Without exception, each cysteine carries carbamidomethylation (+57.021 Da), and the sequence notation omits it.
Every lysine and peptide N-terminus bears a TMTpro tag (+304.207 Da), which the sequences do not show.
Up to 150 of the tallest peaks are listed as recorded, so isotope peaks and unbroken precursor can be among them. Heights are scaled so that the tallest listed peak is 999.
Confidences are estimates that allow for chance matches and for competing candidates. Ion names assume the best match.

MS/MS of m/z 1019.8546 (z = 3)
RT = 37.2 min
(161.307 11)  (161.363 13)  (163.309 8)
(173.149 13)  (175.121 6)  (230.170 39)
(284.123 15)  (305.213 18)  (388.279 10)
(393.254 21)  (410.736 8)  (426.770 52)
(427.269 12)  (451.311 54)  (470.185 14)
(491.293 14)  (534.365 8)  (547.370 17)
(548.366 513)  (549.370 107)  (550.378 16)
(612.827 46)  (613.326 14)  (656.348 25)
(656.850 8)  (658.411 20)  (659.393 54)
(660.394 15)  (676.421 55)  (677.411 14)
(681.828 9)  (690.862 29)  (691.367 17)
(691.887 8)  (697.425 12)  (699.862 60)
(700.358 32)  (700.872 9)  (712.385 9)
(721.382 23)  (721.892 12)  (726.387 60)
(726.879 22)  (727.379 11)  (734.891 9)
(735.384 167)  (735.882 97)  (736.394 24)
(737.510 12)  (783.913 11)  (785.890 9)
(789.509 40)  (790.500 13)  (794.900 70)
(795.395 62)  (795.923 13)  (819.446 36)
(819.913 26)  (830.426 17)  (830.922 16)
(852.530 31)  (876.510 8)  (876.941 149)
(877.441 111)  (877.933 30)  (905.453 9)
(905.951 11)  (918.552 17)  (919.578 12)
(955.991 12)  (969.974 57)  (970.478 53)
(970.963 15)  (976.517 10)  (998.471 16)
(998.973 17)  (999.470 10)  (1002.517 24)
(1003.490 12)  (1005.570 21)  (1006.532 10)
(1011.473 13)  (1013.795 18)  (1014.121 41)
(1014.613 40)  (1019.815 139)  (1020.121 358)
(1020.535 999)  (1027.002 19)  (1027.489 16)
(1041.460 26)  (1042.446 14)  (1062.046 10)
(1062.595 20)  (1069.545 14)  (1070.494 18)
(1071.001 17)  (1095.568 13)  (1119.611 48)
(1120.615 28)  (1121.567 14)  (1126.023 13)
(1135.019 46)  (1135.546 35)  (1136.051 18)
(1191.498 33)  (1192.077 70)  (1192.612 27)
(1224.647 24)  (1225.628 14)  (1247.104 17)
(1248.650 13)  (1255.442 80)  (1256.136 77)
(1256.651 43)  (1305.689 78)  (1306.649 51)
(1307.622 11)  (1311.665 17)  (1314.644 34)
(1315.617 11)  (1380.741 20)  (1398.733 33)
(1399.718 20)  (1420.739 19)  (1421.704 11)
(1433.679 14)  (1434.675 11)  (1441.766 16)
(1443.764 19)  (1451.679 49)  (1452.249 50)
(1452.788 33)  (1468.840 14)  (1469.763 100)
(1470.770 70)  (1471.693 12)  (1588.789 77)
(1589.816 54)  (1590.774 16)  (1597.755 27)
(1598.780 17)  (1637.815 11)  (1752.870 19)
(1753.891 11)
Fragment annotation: 451.31 is y1+ +K | 548.37 is y2+ +P | 676.42 is y3+ +Q | 789.51 is y4+ +L | 918.55 is y5+ +E | 1005.57 is y6+ +S | 1062.60 is y7+ +G | 1119.61 is y8+ +G | 1248.65 is y9+ +E | 1305.69 is y10+ +G | 1420.74 is y11+ +D | 1588.79 is y13+ +PA | 794.90 is y13++ | 830.43 is y14++ +A | 737.51 is b1+ +K | 852.53 is b2+ +D | 426.77 is b2++ | 491.29 is b3++ +E | 1224.65 is b5+ +NE | 612.83 is b5++ | 656.35 is b6++ +S | 1398.73 is b7+ +S | 699.86 is b7++ | 1469.76 is b8+ +A | 735.38 is b8++ | 783.91 is b9++ +P | 819.45 is b10++ +A | 1752.87 is b11+ +D | 876.94 is b11++ | 905.45 is b12++ +G | 969.97 is b13++ +E | 998.47 is b14++ +G | 1027.00 is b15++ +G | 1070.49 is b16++ +S | 1135.02 is b17++ +E | 658.41 is y3-H2O+ | 659.39 is y3-NH3+ | 785.89 is y13-H2O++ | 1380.74 is b7-H2O+ | 690.86 is b7-H2O++ | 726.39 is b8-H2O++ | 726.88 is b8-NH3++ | 1126.02 is b17-H2O++ | 1247.10 is b19-NH3++ | 1441.77 is a8+ | 284.12 is int(PAD) | 470.19 is int(PADGE) | 305.21 is tag ion | 427.27 is b2++ M+1 | 549.37 is y2+ M+1 | 550.38 is y2+ M+2 | 613.33 is b5++ M+1 | 656.85 is b6++ M+1 | 660.39 is y3-NH3+ M+1 | 691.37 is b7-H2O++ M+1 | 700.36 is b7++ M+1 | 727.38 is b8-NH3++ M+1 | 735.88 is b8++ M+1 | 795.40 is y13++ M+1 | 830.92 is y14++ M+1 | 877.44 is b11++ M+1 | 905.95 is b12++ M+1 | 970.48 is b13++ M+1 | 998.97 is b14++ M+1 | 999.47 is b14++ M+2 | 1071.00 is b16++ M+1 | 1120.62 is y8+ M+1 | 1470.77 is b8+ M+1
Interpretation: KDENESSAPADGEGGSELQPK
Assignment confidence: 0.99
Next best: none
Mods: only the fixed ones
Molecular formula: C110[13C]21H212N28[15N]6O48
Monoisotopic mass: 3056.5720 Da
Error: -9.8 ppm
Explained intensity: 50%
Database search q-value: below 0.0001
From protein: Telomeric repeat-binding factor 2 (TERF2, Q15554)
Residues: 375-395
Protein's organism: Homo sapiens
Order not shown by the fragments: N4-E5

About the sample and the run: The study's record names Homo sapiens and Bos taurus. Tryptic digests labelled with TMTpro, quenched/treated with Tris, hydroxylamine or methylamine (or methanol, ammonium hydroxide for protein mix, 3 h); channels pooled and phosphopeptides enriched with magnetic Zr IMAC beads; LC-MS/MS on Orbitrap Ascend. Proteolysis was carried out with trypsin. Fragmentation by HCD; spectra measured on Orbitrap Ascend.